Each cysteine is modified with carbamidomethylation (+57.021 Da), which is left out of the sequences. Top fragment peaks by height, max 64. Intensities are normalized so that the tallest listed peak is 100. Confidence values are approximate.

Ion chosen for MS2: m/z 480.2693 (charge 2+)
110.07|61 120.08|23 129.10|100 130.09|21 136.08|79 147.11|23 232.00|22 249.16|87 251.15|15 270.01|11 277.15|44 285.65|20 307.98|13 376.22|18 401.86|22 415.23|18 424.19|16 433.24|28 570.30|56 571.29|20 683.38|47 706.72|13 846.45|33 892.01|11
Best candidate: IYIHGTQK
Reliability: 99%
Mods: none
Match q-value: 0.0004
Observed mass: 958.524 Da
Order not fixed by the main ion series: T6-Q7
Peaks accounted for:
110.07 → imm. H
129.10 → y1-18
130.09 → y1-17
136.08 → imm. Y
147.11 → y1
249.16 → a2
251.15 → int IH
277.15 → b2
285.65 → y5^2+
376.22 → y3
415.23 → y4-18
424.19 → int HGTQ
433.24 → y4
570.30 → y5
683.38 → y6
846.45 → y7

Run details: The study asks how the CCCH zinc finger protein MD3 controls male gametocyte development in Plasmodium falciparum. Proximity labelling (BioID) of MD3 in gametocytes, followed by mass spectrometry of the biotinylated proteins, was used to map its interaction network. Sample conditions: organism: Plasmodium falciparum. Digestion of the proteins employed trypsin. Frag. method: HCD.